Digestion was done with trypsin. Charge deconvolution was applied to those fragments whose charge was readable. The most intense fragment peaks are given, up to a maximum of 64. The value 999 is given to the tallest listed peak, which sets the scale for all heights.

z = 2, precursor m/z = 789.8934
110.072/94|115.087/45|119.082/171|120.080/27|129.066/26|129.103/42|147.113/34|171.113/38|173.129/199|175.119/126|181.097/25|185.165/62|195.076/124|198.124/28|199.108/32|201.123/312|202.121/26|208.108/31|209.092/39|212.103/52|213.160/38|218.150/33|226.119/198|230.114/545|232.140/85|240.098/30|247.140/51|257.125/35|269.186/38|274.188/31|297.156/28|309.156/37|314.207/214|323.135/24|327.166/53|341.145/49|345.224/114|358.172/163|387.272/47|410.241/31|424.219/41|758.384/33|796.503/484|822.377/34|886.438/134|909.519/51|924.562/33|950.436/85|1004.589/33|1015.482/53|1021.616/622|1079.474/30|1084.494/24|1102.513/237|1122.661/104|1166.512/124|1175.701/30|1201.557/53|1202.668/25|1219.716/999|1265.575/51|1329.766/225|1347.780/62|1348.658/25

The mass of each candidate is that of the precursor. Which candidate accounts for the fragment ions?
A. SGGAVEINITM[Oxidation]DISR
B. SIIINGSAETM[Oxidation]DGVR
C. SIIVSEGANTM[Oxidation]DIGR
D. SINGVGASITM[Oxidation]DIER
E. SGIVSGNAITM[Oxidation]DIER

Candidate C, SIIVSEGANTM[Oxidation]DIGR.

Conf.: 0.99
Peak assignments:
a2: 173.129
y1: 175.119
b2: 201.123
y2: 232.140
b3: 314.207
y3: 345.224
y7-CH4SO: 758.384
y7: 822.377
y9-CH4SO: 886.438
y9: 950.436
y10-CH4SO: 1015.482
y10: 1079.474
b11-NH3: 1102.513
y11: 1166.512
y12: 1265.575